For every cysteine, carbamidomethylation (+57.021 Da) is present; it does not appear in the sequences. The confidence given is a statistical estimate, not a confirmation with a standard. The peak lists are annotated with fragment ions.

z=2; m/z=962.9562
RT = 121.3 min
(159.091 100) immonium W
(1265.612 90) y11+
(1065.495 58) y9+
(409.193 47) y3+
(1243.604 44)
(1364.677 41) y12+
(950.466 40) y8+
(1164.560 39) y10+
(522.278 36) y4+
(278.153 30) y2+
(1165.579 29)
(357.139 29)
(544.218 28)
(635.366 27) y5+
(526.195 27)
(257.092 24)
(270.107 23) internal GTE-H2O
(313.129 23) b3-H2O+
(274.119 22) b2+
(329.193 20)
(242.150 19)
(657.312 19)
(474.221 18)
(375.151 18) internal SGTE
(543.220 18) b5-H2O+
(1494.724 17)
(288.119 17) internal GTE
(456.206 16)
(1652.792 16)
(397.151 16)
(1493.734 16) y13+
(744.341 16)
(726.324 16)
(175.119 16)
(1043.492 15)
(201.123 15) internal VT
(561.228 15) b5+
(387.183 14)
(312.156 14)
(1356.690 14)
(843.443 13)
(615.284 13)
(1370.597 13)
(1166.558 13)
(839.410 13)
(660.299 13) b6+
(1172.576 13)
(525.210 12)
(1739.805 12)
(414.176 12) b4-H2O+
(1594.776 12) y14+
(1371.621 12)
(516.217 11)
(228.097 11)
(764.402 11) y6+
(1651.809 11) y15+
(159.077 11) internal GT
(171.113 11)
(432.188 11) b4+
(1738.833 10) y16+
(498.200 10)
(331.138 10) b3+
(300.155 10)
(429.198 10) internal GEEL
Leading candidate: WSGTEVTVDGEELLMMK
ID confidence: 0.99
Modifications: none | Elemental formula: C83H133N19O29S2 | Monoisotopic mass: 1923.8958 Da | Backbone bonds with an ion: 14 of 16 | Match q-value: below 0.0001 | Source protein: Co-chaperonin GroES (groES, Q5LV16) | Location: 70-86 | Taxon: Ruegeria pomeroyi | Precursor neutral mass: 1923.898 Da

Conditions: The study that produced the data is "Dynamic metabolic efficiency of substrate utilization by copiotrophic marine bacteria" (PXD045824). Species listed for the study: Alteromonas macleodii and Ruegeria pomeroyi DSS-3. Recorded for this sample: strain: DSS-3; material: cells; medium: acetate. Digestion of the proteins employed trypsin. Data were collected on Orbitrap Fusion.